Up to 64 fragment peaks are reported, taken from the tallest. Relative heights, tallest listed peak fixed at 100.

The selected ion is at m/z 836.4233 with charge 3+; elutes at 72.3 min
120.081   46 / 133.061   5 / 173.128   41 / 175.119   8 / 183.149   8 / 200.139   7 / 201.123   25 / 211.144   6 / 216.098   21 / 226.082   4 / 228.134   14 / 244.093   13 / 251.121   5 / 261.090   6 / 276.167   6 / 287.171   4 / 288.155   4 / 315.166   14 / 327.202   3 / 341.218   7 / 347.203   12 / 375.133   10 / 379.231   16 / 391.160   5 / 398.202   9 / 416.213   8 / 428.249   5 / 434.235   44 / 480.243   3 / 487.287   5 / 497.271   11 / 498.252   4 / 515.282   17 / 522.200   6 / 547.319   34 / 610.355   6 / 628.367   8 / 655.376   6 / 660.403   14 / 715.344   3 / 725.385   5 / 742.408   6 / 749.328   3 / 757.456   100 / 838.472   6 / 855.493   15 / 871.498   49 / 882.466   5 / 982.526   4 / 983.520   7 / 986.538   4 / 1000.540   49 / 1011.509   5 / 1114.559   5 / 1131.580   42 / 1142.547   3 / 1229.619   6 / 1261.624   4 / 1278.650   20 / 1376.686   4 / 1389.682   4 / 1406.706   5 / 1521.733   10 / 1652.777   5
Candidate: SISQVLNLMDQFMENPLLSATR
Probability: 99%
Could also be: none
PTMs: none
Chemical formula: C108H179N29O35S2
Precursor mass error: -3.2 ppm
Matched intensity: 94%
From protein: (rape) hypothetical protein (DARMORV10_A01P16470.1, A0A816XR37)
Observed mass: 2506.248 Da
Order taken from the database: S1-I2
Fragment ions: 175.119 -> y1, 276.167 -> y2, 347.203 -> y3, 434.235 -> y4, 547.319 -> y5, 660.403 -> y6, 757.456 -> y7, 379.231 -> y7^2, 871.498 -> y8, 1000.540 -> y9, 1131.580 -> y10, 1278.650 -> y11, 1406.706 -> y12, 1521.733 -> y13, 1652.777 -> y14, 201.123 -> b2, 288.155 -> b3, 416.213 -> b4, 515.282 -> b5, 628.367 -> b6, 742.408 -> b7, 855.493 -> b8, 986.538 -> b9, 1229.619 -> b11, 1376.686 -> b12, 982.526 -> y9-18, 983.520 -> y9-17, 1114.559 -> y10-17, 1261.624 -> y11-17, 1389.682 -> y12-17, 398.202 -> b4-18, 497.271 -> b5-18, 498.252 -> b5-17, 610.355 -> b6-18, 725.385 -> b7-17, 838.472 -> b8-17, 173.128 -> a2, 487.287 -> a5, 183.149 -> PL-28 internal, 200.139 -> QV-28 internal, 211.144 -> PL internal, 216.098 -> SQ internal, 228.134 -> QV internal, 244.093 -> DQ internal, 261.090 -> ME internal, 315.166 -> SQV internal, 327.202 -> VLN internal, 341.218 -> QVL internal, 375.133 -> MDQ internal, 391.160 -> DQF internal, 428.249 -> ISQV internal, 522.200 -> MDQF internal, 120.081 -> imm(F)

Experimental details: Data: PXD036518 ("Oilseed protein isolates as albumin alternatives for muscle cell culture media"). Conditions of this sample: organism: Brassica napus; material: rapeseed protein isolate; extract: alkaline extraction, acid precipitation, soluble at pH 7.2, ultrafiltration 3 kDa. Digested with trypsin. Instrument: Orbitrap Exploris 480; fragmentation: HCD.